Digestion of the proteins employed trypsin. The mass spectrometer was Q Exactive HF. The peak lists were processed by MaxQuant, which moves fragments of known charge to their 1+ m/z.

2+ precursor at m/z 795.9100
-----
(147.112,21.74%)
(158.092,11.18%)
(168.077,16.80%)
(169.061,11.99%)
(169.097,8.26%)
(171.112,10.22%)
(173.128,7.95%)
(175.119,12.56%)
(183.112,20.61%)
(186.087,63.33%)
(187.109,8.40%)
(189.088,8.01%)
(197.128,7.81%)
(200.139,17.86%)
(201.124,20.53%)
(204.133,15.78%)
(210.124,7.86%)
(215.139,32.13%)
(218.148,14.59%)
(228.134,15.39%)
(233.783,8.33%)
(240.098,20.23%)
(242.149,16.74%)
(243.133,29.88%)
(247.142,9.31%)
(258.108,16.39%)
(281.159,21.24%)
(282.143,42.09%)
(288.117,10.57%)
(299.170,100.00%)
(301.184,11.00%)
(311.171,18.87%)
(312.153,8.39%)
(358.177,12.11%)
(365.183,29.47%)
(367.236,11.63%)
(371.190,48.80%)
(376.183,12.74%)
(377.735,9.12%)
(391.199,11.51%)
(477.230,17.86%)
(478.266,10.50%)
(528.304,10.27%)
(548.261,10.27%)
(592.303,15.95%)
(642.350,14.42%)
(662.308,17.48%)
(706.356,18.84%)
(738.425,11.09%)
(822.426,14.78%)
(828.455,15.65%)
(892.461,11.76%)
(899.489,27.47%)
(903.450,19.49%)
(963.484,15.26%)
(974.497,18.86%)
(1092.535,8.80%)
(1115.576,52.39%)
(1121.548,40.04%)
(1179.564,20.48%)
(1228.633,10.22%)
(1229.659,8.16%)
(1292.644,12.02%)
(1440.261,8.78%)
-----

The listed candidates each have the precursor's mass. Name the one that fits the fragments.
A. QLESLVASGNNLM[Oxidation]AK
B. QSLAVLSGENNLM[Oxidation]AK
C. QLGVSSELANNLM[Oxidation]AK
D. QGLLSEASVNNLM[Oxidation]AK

QGLLSEASVNNLM[Oxidation]AK, candidate D.

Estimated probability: 99%
Peaks accounted for: 147.112 [y1]; 158.092 [a2]; 168.077 [b2-18]; 169.061 [b2-17]; 186.087 [b2]; 200.139 [y2-18]; 201.124 [y2-17]; 218.148 [y2]; 281.159 [b3-18]; 282.143 [b3-17]; 288.117 [internal SEA]; 299.170 [b3]; 301.184 [y3-64]; 365.183 [y3]; 478.266 [y4]; 592.303 [y5]; 706.356 [y6]; 828.455 [y8-64]; 892.461 [y8]; 899.489 [y9-64]; 963.484 [y9]; 1092.535 [y10]; 1179.564 [y11]; 1292.644 [y12]